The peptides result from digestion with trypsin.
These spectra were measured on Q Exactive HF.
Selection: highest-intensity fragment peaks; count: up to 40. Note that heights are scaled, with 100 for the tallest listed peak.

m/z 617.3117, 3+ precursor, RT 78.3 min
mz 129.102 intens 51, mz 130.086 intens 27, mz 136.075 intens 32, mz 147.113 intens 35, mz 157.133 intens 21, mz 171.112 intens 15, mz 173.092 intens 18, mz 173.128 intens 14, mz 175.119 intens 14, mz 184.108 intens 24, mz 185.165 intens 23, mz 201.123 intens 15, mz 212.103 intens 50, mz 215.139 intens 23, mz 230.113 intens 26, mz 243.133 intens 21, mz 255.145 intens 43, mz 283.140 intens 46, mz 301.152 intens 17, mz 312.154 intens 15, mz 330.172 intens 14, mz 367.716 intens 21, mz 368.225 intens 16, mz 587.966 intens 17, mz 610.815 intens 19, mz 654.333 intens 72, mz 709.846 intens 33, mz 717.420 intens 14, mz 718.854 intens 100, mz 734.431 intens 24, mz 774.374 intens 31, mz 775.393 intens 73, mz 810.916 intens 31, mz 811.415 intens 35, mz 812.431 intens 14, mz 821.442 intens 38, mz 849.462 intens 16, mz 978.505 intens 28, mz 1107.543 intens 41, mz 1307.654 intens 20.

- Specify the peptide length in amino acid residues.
  Residues: 17.

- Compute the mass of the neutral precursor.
  By the relation M = (m/z − 1.00728) × 3, M is 1848.913 Da.

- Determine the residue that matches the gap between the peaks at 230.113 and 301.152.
  The match is alanine (A): gap 71.039, residue mass 71.037.

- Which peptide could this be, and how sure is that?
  {"AGTAIESIEEDFRNGLK": "near certain"}

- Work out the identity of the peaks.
  y1-H2O = 129.102, y1-NH3 = 130.086, y1 = 147.113, int(GL) = 171.112, int(TA) = 173.092, int(SI-CO) = 173.128, int(SI) = 201.123, b3-H2O = 212.103, int(IE-CO) = 215.139, b3 = 230.113, int(IE) = 243.133, b4-H2O = 283.140, b4 = 301.152, y6++ = 367.716, y10++ = 610.815, y11++ = 654.333, y12-H2O++ = 709.846, y12++ = 718.854, y6 = 734.431, y13++ = 775.393, y14++ = 810.916, y14++ 13C = 811.415, y7 = 849.462, y8 = 978.505, y9 = 1107.543, y11 = 1307.654

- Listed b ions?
  b3 and b4.

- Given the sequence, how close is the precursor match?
  By calculation the m/z is 617.3145, which means an error of -4.6 ppm.

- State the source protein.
  Alpha-actinin, sarcomeric (A0A7M7QDL0), residues 47 to 63; number of other genes with the same peptide: 2.

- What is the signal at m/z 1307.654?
  What appears at m/z 1307.654 is y11, namely the last 11 residues (SIEEDFRNGLK), charge 1+.